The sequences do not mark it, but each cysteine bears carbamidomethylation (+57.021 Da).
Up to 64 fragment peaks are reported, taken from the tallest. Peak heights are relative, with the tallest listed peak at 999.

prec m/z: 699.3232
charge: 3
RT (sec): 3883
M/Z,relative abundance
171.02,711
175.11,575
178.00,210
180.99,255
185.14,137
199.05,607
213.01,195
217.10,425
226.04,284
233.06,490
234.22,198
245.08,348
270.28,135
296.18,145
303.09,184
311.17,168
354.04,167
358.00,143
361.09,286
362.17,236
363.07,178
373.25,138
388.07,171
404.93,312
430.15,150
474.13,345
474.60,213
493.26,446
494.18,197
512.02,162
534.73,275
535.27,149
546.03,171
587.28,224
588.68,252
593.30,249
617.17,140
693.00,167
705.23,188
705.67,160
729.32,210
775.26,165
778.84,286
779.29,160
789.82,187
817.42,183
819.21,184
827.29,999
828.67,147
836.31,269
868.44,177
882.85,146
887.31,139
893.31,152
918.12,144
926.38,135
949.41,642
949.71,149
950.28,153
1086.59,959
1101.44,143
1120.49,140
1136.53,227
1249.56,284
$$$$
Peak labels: 175.11 [y1+ +R], 361.09 [y3+ +AD], 180.99 [y3++], 474.13 [y4+ +L], 587.28 [y5+ +L], 949.41 [y8+ +NTF], 1086.59 [y9+ +H], 1249.56 [y10+ +Y], 705.23 [y11++ +C], 778.84 [y12++ +F], 827.29 [y13++ +P], 926.38 [y15++ +PT], 245.08 [b2+ +ED], 868.44 [b14++], 817.42 [y7-H2O+], 534.73 [y9-H2O++], 217.10 [a2+]
Sequence: EDPTPFCYHNTFLLADR
Confidence: 99%
PTMs: only the fixed ones | Calculated mass: 2094.9469 Da | Matched intensity: 40% | Backbone bonds with an ion: 11 of 16

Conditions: Digest: trypsin. Fragment ions were generated by HCD. Fragments were measured at unit resolution, so match them within 0.5 m/z.